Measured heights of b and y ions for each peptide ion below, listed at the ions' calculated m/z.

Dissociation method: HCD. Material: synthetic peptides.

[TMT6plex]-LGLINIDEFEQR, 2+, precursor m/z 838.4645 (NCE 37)
175.1190:61 y1;
303.1775:79 y2;
343.2543:51 b1;
400.2757:47 b2;
432.2201:7 y3;
513.3598:69 b3;
579.2885:37 y4;
626.4438:44 b4;
708.3311:100 y5;
740.4868:52 b5;
823.3581:13 y6;
853.5709:17 b6;
936.4421:6 y7;
968.5978:53 b7;
1050.4851:21 y8;
1097.6404:28 b8;
1163.5691:21 y9;
1244.7089:4 b9;
1276.6532:4 y10;
1333.6747:28 y11;
1373.7513:9 b10;
1501.8099:6 b11

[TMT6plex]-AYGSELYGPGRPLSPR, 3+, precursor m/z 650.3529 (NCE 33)
175.1190:32 y1;
272.1717:18 y2;
285.1739:4 y5^2;
301.2073:31 b1;
359.2037:7 y3;
440.2616:10 y8^2;
464.2707:11 b2;
468.7723:13 y9^2;
521.2921:8 b3;
550.3040:8 y10^2;
569.3406:72 y5;
606.8460:100 y11^2;
608.3242:18 b4;
671.3673:3 y12^2;
690.8591:50 b11^2;
714.8834:3 y13^2;
737.3668:95 b5;
739.3855:4 b12^2;
743.3940:23 y14^2;
795.9275:6 b13^2;
824.9257:38 y15^2;
839.4435:26 b14^2;
850.4508:53 b6;
887.9699:14 b15^2;
936.5374:2 y9;
1013.5141:13 b7;
1070.5356:11 b8

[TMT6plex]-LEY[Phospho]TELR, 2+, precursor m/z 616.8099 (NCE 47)
175.1190:100 y1;
288.2030:76 y2;
343.2543:33 b1;
417.2456:6 y3;
472.2969:58 b2;
518.2933:4 y4;
715.3265:18 b3;
761.3229:4 y5;
816.3742:8 b4;
890.3655:2 y6;
945.4168:6 b5

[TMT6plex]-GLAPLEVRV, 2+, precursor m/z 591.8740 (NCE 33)
274.1874:20 y2;
287.1917:8 b1;
373.2558:100 y3;
400.2757:18 b2;
471.3128:45 b3;
533.3345:38 b8^2;
568.3656:2 b4;
681.4497:20 b5;
712.4352:17 y6;
783.4723:15 y7;
810.4922:91 b6;
896.5564:4 y8;
909.5607:8 b7

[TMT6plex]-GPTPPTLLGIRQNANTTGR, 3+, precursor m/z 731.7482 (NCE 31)
175.1190:92 y1;
232.1404:17 y2;
287.1917:83 b1;
333.1881:8 y3;
434.2358:8 y4;
485.2921:100 b3;
509.2628:8 y9^2;
548.2787:17 y5;
619.3158:17 y6;
666.9137:42 b11^2;
707.3997:17 y13^2;
733.3588:25 y7;
780.4453:50 b6;
787.9644:17 b13^2;
806.4499:17 y15^2;
823.4830:33 b14^2;
854.9763:92 y16^2;
861.4173:58 y8;
880.5045:42 b15^2;
893.5294:67 b7;
905.5001:17 y17^2;
931.0283:42 b16^2;
954.0265:100 y18^2;
981.5521:25 b17^2;
1006.6135:25 b8;
1010.0629:92 b18^2;
1063.6349:25 b9;
1176.7190:8 b10

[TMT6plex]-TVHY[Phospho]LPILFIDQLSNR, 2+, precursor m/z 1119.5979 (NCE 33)
175.1190:17 y1;
289.1619:5 y2;
331.2179:43 b1;
376.1939:12 y3;
430.2863:75 b2;
489.2780:8 y4;
567.3452:44 b3;
617.3365:100 y5;
623.8436:8 b8^2;
697.3777:6 b9^2;
732.3635:15 y6;
753.9198:1 b10^2;
810.3749:42 b4;
845.4476:10 y7;
875.4625:4 b12^2;
904.9584:7 y14^2;
923.4589:56 b5;
954.4926:4 y15^2;
975.5206:2 b14^2;
992.5160:20 y8;
1020.5117:3 b6;
1032.5421:2 b15^2;
1105.6000:25 y9;
1133.5957:18 b7;
1218.6841:5 y10;
1246.6798:11 b8;
1315.7368:59 y11;
1393.7483:5 b9;
1428.8209:20 y12;
1506.8323:4 b10;
1621.8593:14 b11;
1671.8506:9 y13;
1749.9178:1 b12;
1808.9095:11 y14;
1863.0018:1 b13;
1907.9779:3 y15

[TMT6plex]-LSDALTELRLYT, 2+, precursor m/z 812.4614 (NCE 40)
120.0655:3 y1;
283.1288:9 y2;
343.2543:52 b1;
430.2863:16 b2;
545.3132:100 b3;
552.3140:8 y4;
614.8586:16 b9^2;
616.3503:60 b4;
665.3981:43 y5;
671.4006:6 b10^2;
729.4344:48 b5;
794.4407:6 y6;
830.4821:26 b6;
895.4883:8 y7;
959.5247:42 b7;
1008.5724:5 y8;
1072.6088:16 b8;
1079.6095:29 y9;
1194.6365:5 y10;
1281.6685:8 y11

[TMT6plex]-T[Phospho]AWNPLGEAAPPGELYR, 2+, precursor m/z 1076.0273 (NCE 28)
175.1190:11 y1;
411.1842:31 b1;
451.2664:10 y3;
482.2213:11 b2;
668.3007:16 b3;
685.3591:4 y13^2;
734.3832:7 y6;
782.3436:61 b4;
831.4359:100 y7;
902.4730:15 y8;
973.5101:22 y9;
992.4804:15 b6;
1102.5527:8 y10;
1159.5742:23 y11;
1178.5444:9 b8;
1249.5815:8 b9;
1320.6187:42 b10;
1369.7111:57 y13;
1483.7540:18 y14;
1669.8333:13 y15;
1740.8704:19 y16

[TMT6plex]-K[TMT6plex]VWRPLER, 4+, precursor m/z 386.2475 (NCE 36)
175.1190:83 y1;
257.6528:15 y4^2;
294.2177:25 b1^2;
304.1616:16 y2;
335.7034:2 y5^2;
343.5638:17 b4^3;
343.7519:45 b2^2;
413.6094:3 b6^3;
417.2456:28 y3;
428.7430:9 y6^2;
436.7916:23 b3^2;
478.2773:14 y7^2;
514.2984:100 y4;
587.4281:3 b1

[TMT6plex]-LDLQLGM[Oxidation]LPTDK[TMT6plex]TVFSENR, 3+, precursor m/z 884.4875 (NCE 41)
175.1190:23 y1;
289.1619:42 y2;
343.2543:23 b1;
418.2045:5 y3;
458.2812:100 b2;
505.2365:8 y4;
571.3653:33 b3;
605.3431:38 y8^2;
652.3049:9 y5;
662.8566:8 y9^2;
699.4238:57 b4;
713.3804:2 y10^2;
751.3734:8 y6;
761.9068:19 y11^2;
812.5079:13 b5;
818.4488:3 y12^2;
852.4210:6 y7;
869.5294:27 b6;
1000.5787:2 b14^2;
1016.5648:3 b7;
1209.6790:7 y8;
1324.7058:2 y9;
1522.8063:6 y11

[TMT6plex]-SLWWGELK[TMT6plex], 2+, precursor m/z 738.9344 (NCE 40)
317.2022:77 b1;
376.2757:100 y1;
430.2863:72 b2;
489.3598:35 y2;
616.3656:56 b3;
618.4024:10 y3;
675.4238:48 y4;
861.5032:38 y5;
988.5090:21 b6;
1047.5825:17 y6;
1101.5930:7 b7

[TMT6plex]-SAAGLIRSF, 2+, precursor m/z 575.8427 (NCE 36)
166.0863:9 y1;
253.1183:12 y2;
317.2022:14 b1;
388.2393:11 b2;
409.2194:4 y3;
449.7872:39 b7^2;
459.2765:14 b3;
493.3032:12 b8^2;
516.2979:42 b4;
522.3035:4 y4;
629.3820:100 b5;
635.3875:1 y5;
692.4090:10 y6;
742.4661:31 b6;
763.4461:15 y7;
834.4832:23 y8

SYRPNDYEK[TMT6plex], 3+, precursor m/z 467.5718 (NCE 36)
251.1026:10 b2;
309.6534:1 b5^2;
367.1668:3 b6^2;
376.2757:100 y1;
407.2037:19 b3;
505.3183:84 y2;
575.8063:10 y7^2;
618.2994:12 b5;
657.3380:4 y8^2;
668.3817:10 y3;
733.3264:81 b6;
783.4086:3 y4;
896.3897:4 b7

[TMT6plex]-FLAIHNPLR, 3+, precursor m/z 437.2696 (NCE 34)
175.1190:22 y1;
193.1315:1 y3^2;
288.2030:3 y2;
318.6824:21 y5^2;
377.2386:16 b1;
385.2558:56 y3;
406.2550:10 b5^2;
463.2765:9 b6^2;
490.3227:39 b2;
499.2987:54 y4;
511.8029:2 b7^2;
561.3598:100 b3;
636.3576:24 y5;
674.4438:52 b4;
749.4417:3 y6;
811.5027:1 b5;
820.4788:2 y7